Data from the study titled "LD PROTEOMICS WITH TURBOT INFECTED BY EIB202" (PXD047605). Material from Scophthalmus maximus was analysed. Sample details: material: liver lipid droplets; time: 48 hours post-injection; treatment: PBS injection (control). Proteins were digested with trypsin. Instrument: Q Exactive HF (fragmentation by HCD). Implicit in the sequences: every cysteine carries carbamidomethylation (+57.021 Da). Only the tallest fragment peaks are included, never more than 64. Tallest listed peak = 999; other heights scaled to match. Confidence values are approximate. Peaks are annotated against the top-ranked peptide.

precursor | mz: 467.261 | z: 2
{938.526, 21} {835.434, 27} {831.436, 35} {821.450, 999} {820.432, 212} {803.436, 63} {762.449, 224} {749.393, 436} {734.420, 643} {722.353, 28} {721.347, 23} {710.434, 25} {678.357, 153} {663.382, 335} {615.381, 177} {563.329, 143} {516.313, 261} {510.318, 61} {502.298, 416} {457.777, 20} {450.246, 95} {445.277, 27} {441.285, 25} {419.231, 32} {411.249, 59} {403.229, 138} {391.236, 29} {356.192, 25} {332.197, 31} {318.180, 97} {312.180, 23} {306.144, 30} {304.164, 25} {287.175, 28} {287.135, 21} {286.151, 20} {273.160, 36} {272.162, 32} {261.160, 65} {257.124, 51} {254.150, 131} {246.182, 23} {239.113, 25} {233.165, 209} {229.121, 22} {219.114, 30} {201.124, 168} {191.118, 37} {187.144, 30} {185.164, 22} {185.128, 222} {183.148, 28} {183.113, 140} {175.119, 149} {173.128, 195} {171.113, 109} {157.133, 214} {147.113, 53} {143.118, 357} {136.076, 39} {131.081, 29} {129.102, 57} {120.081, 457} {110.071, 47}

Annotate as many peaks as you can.
y1 +R 175.119; y3 +FQ 450.246; y4 +I 563.329; y5 +D 678.357; y6 +A 749.393; y7 +A 820.432; b2 +LA 185.128; y2-NH3 286.151; a2 157.133; F immonium 120.081

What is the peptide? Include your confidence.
{"LAADIFQR": "99%"}
Probable second peptide in the scan: ISAFIVER/2 at m/z 467.77, with b2 201.124; b3 272.162; y2 304.164; y3 403.229; b4 419.231; y4 516.313; y5 663.382; y6 734.420; y7 821.450